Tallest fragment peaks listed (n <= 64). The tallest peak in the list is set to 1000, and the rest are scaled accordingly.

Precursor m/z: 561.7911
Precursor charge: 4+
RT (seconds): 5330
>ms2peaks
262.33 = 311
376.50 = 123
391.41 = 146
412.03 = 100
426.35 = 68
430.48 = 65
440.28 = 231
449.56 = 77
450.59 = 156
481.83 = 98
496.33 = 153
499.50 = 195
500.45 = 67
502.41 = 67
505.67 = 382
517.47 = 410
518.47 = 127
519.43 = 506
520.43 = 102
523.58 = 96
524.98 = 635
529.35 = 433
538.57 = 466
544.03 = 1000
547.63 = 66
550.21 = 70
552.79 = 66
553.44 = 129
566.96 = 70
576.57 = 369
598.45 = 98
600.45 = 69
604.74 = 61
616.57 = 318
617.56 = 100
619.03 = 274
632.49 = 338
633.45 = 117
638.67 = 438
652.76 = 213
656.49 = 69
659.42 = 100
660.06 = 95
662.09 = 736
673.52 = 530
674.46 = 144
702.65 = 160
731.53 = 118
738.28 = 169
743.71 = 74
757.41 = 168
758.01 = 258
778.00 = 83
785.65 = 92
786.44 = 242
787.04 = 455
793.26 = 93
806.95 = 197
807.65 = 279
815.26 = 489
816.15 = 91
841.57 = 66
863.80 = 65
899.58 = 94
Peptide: no reliable match

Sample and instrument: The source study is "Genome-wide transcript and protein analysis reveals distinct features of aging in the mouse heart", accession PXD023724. The material is from Mus musculus. Sample details: strain: Diversity Outbred; material: heart; mixed in run: 10 mice of ages 6, 12 and 18 months, both sexes. Digestion protease: trypsin. Acquisition: CID on Orbitrap Fusion. Expect fragment mass errors of up to 0.5 m/z.